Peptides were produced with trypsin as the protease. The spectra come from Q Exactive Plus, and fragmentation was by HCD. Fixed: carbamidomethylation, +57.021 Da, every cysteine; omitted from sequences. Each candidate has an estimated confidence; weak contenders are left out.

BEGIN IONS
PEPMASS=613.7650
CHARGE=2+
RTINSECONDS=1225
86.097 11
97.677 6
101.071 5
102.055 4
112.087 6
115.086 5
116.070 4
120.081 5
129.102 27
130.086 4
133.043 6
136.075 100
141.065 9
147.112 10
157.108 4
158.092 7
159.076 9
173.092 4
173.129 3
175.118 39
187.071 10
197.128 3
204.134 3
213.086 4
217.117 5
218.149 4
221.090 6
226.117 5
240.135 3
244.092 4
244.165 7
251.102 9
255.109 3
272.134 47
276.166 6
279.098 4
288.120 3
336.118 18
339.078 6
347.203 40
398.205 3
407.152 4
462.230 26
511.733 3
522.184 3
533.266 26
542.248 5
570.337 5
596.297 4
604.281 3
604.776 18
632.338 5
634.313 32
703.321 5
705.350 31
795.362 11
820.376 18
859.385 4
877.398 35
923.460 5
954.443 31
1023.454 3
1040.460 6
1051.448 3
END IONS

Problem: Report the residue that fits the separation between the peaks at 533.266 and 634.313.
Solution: That is a gap of 101.047, so it matches threonine (T) (residue mass 101.048).

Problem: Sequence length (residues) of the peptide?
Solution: 12 residues.

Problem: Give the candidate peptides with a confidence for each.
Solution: ADYGDATADATR [99%]

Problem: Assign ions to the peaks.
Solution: 136.075 (imm. Y), 347.203 (y3+), 175.118 (y1+), 877.398 (y9+), 634.313 (y6+), 705.350 (y7+), 533.266 (y5+), 462.230 (y4+), 820.376 (y8+), 336.118 (internal-DYG), 187.071 (b2+), 251.102 (internal-DY-CO), 159.076 (a2+), 158.092 (y1-NH3+), 112.087 (imm. R-NH3), 276.166 (y2+), 1040.460 (y10+), 221.090 (internal-YG), 859.385 (y9-H2O+), 157.108 (y1-H2O+), 407.152 (b4+), 244.092 (internal-GDA), 173.092 (internal-AT), 279.098 (internal-DY), 522.184 (b5+), 288.120 (internal-DAT), 511.733 (y10-H2O++)

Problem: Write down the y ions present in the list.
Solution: y1, y2, y3, y4, y5, y6, y7, y8, y9 and y10.

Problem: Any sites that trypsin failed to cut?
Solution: Count: 0.